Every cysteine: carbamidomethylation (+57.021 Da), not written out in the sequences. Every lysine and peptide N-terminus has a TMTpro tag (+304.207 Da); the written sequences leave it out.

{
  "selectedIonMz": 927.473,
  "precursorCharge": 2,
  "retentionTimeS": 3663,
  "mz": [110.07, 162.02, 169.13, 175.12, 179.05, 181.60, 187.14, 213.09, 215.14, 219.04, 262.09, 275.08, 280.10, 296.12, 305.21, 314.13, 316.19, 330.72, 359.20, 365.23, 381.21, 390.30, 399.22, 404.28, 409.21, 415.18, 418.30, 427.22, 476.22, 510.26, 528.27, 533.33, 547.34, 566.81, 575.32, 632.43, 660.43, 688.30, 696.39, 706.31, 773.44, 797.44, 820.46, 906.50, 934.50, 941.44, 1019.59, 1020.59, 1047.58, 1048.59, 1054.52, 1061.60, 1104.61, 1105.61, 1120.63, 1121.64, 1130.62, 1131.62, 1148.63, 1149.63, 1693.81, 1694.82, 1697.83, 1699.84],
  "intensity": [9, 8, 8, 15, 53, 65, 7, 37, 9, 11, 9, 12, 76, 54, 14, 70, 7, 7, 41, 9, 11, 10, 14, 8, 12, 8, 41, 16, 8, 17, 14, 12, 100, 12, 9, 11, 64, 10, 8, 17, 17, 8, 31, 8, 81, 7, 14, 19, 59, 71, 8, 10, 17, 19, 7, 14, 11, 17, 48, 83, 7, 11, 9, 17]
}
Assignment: LEICNLTPDTLTC
P(correct): 0.99
PTMs: only the fixed ones | Molecular formula: C72[13C]7H133N17[15N]2O27S2 | Calculated monoisotopic mass: 1852.9235 Da | Explained intensity: 64% | Bond coverage: 9 of 12 | Observed mass: 1852.931 Da | Specificity: one end was not made by the enzyme
Peaks accounted for: 547.34 = b2; 934.50 = b5; 280.10 = y2; 1048.59 = b6 isotope; 314.13 = internal TPD; 660.43 = b3; 1047.58 = b6; 296.12 = internal TPD-H2O; 179.05 = y1; 1148.63 = b7; 418.30 = b1; 213.09 = internal PD; 820.46 = b4; 706.31 = y6; 427.22 = internal LTPD; 305.21 = cleaved tag; 528.27 = internal PDTLT; 1019.59 = a6; 275.08 = internal CN; 632.43 = a3; 1130.62 = b7-H2O; 688.30 = y6-H2O; 390.30 = a1; 215.14 = internal LT; 262.09 = y2-H2O; 906.50 = a5; 476.22 = y4-H2O; 415.18 = internal TPDT; 1120.63 = a7; 187.14 = internal LT-CO; 316.19 = internal TLT

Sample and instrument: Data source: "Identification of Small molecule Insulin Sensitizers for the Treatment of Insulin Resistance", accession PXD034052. Species sampled: Mus musculus. Sample details: multiplex: pooled TMTpro-16plex channels of mixed experimental conditions. Digestion was done with trypsin. Fragmentation by HCD; spectra measured on Orbitrap Eclipse.